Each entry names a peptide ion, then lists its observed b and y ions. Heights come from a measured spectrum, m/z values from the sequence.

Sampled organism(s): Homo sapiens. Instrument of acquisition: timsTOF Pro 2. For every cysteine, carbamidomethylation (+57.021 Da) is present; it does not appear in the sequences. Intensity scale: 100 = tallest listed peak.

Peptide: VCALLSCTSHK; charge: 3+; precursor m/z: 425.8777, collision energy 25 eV
284.172; 37 "y2" | 331.143; 65 "b3" | 508.763; 85 "y9++" | 588.779; 70 "y10++" | 632.282; 58 "y5" | 719.314; 100 "y6" |
832.398; 29 "y7" | 945.482; 38 "y8"

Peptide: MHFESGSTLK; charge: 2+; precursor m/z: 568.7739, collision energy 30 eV
269.107; 77 "b2" | 416.175; 83 "b3" | 505.298; 42 "y5" | 592.330; 54 "y6" | 721.373; 66 "y7" | 776.303; 33 "b7" |
868.441; 37 "y8" | 877.351; 40 "b8" | 1005.500; 100 "y9"

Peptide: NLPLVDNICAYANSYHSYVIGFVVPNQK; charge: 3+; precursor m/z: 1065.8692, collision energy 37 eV
486.267; 41 "y4" | 537.340; 38 "b5" | 585.336; 72 "y5" | 825.936; 100 "y14++" | 1043.523; 51 "y18++" | 1154.557; 43 "b20++" |
1330.134; 27 "y23++" | 1355.670; 43 "b24++" | 1487.801; 24 "y13"

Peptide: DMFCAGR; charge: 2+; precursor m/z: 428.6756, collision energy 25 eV
247.075; 69 "b2" | 303.178; 100 "y3" | 394.143; 49 "b3" | 463.208; 64 "y4" | 610.277; 92 "y5"

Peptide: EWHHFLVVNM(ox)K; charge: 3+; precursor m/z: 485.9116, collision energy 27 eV
254.133; 100 "y4++" | 294.148; 69 "y2" | 408.191; 34 "y3" | 453.188; 73 "b3" | 475.238; 62 "b7++" | 502.273; 69 "y8++" |
507.260; 62 "y4" | 590.247; 32 "b4" | 606.328; 43 "y5" | 737.315; 24 "b5" | 850.399; 48 "b6" | 866.480; 31 "y7" |
949.468; 19 "b7" | 1003.539; 35 "y8"

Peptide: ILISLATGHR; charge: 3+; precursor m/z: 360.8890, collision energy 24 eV
369.199; 38 "y3" | 470.247; 100 "y4" | 541.284; 48 "y5" | 654.368; 71 "y6" | 741.400; 89 "y7" | 854.484; 45 "y8"

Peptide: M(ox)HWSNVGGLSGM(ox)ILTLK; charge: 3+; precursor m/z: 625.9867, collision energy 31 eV
474.329; 85 "y4" | 602.852; 9 "y12++" | 672.256; 71 "b5" | 771.324; 100 "b6" | 791.470; 89 "y7" | 808.882; 86 "b15++" |
878.502; 44 "y8" | 991.586; 53 "y9" | 1085.483; 84 "b10" | 1142.505; 95 "b11"